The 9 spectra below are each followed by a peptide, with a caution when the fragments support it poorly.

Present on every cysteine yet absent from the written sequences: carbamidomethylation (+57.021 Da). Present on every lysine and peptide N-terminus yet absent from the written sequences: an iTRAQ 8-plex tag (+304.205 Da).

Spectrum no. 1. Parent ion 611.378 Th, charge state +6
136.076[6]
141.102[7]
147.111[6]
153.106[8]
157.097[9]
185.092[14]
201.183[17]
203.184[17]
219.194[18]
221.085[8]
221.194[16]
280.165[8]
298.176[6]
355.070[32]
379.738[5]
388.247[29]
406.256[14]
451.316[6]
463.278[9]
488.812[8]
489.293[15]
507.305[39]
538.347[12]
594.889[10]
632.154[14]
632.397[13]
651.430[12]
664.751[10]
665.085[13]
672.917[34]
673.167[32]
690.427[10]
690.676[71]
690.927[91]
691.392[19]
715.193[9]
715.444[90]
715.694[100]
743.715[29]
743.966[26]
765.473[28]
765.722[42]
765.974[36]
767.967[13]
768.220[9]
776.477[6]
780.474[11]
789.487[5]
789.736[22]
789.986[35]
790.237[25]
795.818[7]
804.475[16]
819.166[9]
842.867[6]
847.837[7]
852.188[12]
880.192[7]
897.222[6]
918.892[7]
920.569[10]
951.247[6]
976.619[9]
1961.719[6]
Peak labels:
976.619 y6
488.812 y6^2
538.347 y7^2 +V
594.889 y8^2 +L
651.430 y9^2 +L
780.474 y11^2 +EE
664.751 y12^3 +K
920.569 y16^3
406.256 b1 +T
507.305 b2 +T
691.392 b4 +PS
804.475 b5 +I
489.293 b2-18
776.477 a5
136.076 Imm-Y
665.085 y12^3 isotope
Potential peptides:
* TTPSIVAYTKKEELLVGQIAKR at M+1 | 0.99

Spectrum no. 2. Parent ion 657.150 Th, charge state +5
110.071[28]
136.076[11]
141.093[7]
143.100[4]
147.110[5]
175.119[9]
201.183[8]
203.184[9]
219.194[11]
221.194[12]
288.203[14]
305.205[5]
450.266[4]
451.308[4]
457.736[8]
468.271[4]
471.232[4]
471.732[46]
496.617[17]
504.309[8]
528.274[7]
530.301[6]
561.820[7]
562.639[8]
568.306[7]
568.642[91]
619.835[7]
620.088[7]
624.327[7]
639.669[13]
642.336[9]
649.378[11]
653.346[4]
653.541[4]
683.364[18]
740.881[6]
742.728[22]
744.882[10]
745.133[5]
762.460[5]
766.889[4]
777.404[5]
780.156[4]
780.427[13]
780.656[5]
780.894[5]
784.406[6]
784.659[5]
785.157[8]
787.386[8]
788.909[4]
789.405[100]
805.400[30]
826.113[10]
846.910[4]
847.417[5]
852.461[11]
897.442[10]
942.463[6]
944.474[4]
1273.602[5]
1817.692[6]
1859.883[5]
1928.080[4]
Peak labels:
175.119 y1 +R
288.203 y2 +I
504.309 y6^2
561.820 y7^2 +D
683.364 y9^2 +QD
740.881 y10^2 +D
789.405 y11^2 +P
846.910 y12^2 +D
897.442 y13^2 +T
742.728 y14^3 +K
780.427 y15^3 +I
826.113 y16^3 +H
468.271 b1 +Y
642.336 b3 +SS
805.400 b4 +Y
942.463 b5 +H
471.732 b5^2
528.274 b6^2 +I
496.617 b7^3 +K
530.301 b8^3 +T
852.461 b9^2 +D
568.642 b9^3
780.894 y11-17^2
624.327 b3-18
787.386 b4-18
777.404 a4
653.346 p-18^5
653.541 p-17^5
649.378 KTD internal
762.460 IKTD internal
110.071 Imm-H
136.076 Imm-Y
847.417 y12^2 isotope
Potential peptides:
* YSSYHIKTDPDQDDKASEIR at M+1 | 0.99

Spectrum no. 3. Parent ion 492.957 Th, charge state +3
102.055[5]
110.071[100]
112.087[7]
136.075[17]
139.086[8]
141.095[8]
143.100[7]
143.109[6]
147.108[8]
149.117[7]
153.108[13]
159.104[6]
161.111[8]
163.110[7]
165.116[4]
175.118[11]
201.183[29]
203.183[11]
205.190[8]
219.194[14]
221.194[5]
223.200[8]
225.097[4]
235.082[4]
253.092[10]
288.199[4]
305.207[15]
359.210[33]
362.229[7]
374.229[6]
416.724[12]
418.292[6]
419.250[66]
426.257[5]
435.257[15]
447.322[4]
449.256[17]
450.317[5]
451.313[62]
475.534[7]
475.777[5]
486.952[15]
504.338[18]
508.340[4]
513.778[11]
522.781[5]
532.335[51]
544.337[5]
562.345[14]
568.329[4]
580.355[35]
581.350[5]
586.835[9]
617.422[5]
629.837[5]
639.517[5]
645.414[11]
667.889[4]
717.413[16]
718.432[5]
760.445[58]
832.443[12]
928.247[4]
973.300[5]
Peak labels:
451.313 y1 +K
580.355 y2 +E
717.413 y3 +H
359.210 y3^2
832.443 y4 +D
416.724 y4^2
419.250 b1 +N
532.335 b2 +L
645.414 b3 +L
760.445 b4 +D
449.256 b5^2 +H
513.778 b6^2 +E
562.345 y2-18
504.338 a2
617.422 a3
486.952 p-18^3
225.097 DH-28 internal
253.092 DH internal
102.055 Imm-E
110.071 Imm-H
305.207 intact tag
581.350 y2 isotope
Potential peptides:
* NLLDHEK | 0.99

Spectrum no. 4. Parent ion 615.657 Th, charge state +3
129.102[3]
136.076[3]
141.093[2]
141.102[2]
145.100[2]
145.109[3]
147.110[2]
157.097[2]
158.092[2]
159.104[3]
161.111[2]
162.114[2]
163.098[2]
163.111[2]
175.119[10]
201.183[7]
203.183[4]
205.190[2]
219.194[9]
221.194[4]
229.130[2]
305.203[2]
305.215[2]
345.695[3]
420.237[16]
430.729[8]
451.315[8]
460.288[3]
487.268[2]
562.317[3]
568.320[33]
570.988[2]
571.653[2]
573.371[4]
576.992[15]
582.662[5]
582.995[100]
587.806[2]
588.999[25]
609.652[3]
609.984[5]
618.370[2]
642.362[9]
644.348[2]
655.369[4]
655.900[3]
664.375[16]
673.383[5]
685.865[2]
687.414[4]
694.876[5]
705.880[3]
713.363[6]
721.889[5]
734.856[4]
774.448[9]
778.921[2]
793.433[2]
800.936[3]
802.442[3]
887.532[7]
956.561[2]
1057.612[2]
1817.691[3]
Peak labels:
175.119 y1 +R
460.288 y4 +TLA
573.371 y5 +L
687.414 y6 +N
774.448 y7 +S
887.532 y8 +L
713.363 y12^2
420.237 b1 +D
345.695 b3^2 +NR
158.092 y1-17
229.130 y2-17
664.375 y12-98^2
430.729 b5-98^2
487.268 b6-98^2
587.806 b8-98^2
644.348 b9-98^2
694.876 b10-98^2
734.856 b10-18^2
582.995 p-98^3
609.652 p-18^3
609.984 p-17^3
305.215 intact tag
Potential peptides:
* DNRTS[Phospho]LSNLTLAR | 0.90
* DNRT[Phospho]SLSNLTLAR | 0.10
The doubt is over which residue is modified.

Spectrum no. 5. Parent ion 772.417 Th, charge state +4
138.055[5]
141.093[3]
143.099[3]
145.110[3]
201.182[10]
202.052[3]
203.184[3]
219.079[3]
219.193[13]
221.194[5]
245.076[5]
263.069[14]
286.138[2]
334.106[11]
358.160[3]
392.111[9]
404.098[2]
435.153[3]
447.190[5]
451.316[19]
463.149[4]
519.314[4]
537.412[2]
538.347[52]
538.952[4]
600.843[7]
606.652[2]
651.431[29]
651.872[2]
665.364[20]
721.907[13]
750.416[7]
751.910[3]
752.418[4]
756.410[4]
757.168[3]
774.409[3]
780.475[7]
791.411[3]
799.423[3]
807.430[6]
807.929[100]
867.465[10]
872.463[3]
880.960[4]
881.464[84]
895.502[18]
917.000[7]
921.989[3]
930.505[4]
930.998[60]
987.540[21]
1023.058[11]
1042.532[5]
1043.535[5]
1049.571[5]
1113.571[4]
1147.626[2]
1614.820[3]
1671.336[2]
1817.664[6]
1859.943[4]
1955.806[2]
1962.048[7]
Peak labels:
451.316 y1 +K
538.347 y2 +S
651.431 y3 +L
780.475 y4 +E
895.502 y5 +D
1042.532 y6 +M[Oxidation]
1113.571 y7 +A
519.314 b4^2
600.843 b5^2 +Y
665.364 b6^2 +E
721.907 b7^2 +L
750.416 b8^2 +G
807.929 b9^2 +D
881.464 b10^2 +F
930.998 b11^2 +V
987.540 b12^2 +L
1023.058 b13^2 +A
1049.571 y7-64
799.423 b9-17^2
872.463 b10-18^2
921.989 b11-18^2
756.410 p-64^4
219.079 AM[Oxidation] internal
245.076 DE internal
263.069 M[Oxidation]D internal
286.138 LGD internal
334.106 AM[Oxidation]D internal
358.160 DEL internal
392.111 M[Oxidation]DE internal
447.190 LAM[Oxidation]D internal
463.149 AM[Oxidation]DE internal
1043.535 y6 isotope
Potential peptides:
* GKENYELGDFVLAM[Oxidation]DELSK | 0.99

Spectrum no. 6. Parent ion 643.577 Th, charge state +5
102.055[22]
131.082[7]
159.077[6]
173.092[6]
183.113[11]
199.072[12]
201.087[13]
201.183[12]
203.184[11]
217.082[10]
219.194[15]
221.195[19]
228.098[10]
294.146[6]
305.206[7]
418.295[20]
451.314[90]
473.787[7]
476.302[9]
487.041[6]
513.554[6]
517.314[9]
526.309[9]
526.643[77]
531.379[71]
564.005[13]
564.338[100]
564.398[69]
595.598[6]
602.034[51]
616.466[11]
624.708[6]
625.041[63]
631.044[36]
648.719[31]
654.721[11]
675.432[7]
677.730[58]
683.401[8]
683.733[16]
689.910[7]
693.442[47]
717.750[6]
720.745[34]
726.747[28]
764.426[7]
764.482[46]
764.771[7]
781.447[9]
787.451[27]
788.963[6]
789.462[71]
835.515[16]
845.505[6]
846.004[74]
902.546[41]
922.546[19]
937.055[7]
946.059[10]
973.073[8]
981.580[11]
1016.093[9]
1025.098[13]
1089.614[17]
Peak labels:
451.314 y1 +K
564.398 y2 +L
693.442 y3 +E
764.482 y4 +A
835.515 y5 +A
922.546 y6 +S
689.910 b7^2
789.462 b9^2 +AQ
526.643 b9^3
846.004 b10^2 +I
564.338 b10^3
902.546 b11^2 +I
602.034 b11^3
946.059 b12^2 +S
631.044 b12^3
981.580 b13^2 +A
654.721 b13^3
1025.098 b14^2 +S
683.733 b14^3
1089.614 b15^2 +E
726.747 b15^3
675.432 y3-18
937.055 b12-18^2
973.073 b13-17^2
1016.093 b14-18^2
131.082 SA-28 internal
159.077 SA internal
173.092 EA-28 internal
199.072 SE-18 internal
201.087 EA internal
217.082 SE internal
102.055 Imm-E
Potential peptides:
* AKRGEVEAQIISASELSAAELK at M+1 | 0.99

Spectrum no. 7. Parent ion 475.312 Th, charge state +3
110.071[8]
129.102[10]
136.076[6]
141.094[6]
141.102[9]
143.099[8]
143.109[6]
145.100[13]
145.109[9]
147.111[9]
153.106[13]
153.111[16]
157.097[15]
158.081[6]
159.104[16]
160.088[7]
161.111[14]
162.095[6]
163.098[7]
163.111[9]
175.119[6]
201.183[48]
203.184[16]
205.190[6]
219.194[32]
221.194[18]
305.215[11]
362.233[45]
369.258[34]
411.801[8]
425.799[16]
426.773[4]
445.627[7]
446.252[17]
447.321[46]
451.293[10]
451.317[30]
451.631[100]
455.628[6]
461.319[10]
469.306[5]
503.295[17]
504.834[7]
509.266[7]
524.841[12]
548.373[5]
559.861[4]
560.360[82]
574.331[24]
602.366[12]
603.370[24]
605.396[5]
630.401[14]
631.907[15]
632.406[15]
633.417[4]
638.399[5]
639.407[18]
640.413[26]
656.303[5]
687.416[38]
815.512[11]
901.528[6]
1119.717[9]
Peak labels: none
Potential peptides: no confident match

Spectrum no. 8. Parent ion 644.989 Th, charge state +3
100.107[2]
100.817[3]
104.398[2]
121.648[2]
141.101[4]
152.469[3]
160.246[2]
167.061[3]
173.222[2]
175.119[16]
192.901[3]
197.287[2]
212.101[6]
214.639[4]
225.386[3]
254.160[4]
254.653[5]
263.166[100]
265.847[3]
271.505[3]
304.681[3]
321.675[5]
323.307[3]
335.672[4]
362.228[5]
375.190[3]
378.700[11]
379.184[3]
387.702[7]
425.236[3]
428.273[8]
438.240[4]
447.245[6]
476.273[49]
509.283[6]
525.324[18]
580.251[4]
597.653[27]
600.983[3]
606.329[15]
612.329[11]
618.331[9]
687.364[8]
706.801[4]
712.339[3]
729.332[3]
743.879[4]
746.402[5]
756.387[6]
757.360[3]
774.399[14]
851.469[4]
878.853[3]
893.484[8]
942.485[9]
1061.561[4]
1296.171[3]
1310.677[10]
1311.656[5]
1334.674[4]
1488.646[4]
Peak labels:
175.119 y1 +R
428.273 y3 +PR
214.639 y3^2
525.324 y4 +P
263.166 y4^2
729.332 y13^2
362.228 b1 +G
476.273 b2 +N
687.364 b4 +PN
774.399 b5 +S
942.485 b7 +PA
254.653 y4-17^2
304.681 y5-98^2
893.484 y8-98
447.245 y8-98^2
1061.561 y10-98
756.387 b5-18
757.360 b5-17
1310.677 b11-98
1488.646 b12-17
746.402 a5
612.329 p-98^3
212.101 NP internal
254.160 PR internal
Potential peptides:
* GNPNSPAPSTT[Phospho]PPRR | 0.95

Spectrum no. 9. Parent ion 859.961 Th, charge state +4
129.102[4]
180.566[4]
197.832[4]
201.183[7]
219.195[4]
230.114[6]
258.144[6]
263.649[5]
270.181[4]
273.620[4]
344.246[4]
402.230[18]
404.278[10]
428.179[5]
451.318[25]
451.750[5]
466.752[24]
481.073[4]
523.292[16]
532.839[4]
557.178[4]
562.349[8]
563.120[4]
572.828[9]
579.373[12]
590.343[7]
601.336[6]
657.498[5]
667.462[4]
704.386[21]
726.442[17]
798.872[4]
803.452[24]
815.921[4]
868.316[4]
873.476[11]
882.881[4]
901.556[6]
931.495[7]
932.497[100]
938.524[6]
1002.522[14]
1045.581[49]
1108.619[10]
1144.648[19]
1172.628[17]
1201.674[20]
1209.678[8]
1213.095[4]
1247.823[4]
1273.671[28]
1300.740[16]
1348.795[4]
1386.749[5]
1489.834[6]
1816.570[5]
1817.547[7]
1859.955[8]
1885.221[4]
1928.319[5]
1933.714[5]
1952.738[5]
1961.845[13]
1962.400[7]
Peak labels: none
Potential peptides: unassigned

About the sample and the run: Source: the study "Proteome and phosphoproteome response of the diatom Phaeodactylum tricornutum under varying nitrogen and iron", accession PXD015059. The sample originates from Phaeodactylum tricornutum. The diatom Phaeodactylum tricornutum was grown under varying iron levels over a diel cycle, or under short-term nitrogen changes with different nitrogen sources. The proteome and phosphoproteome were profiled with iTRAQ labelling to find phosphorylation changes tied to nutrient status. The spectra were recorded on LTQ Orbitrap Velos.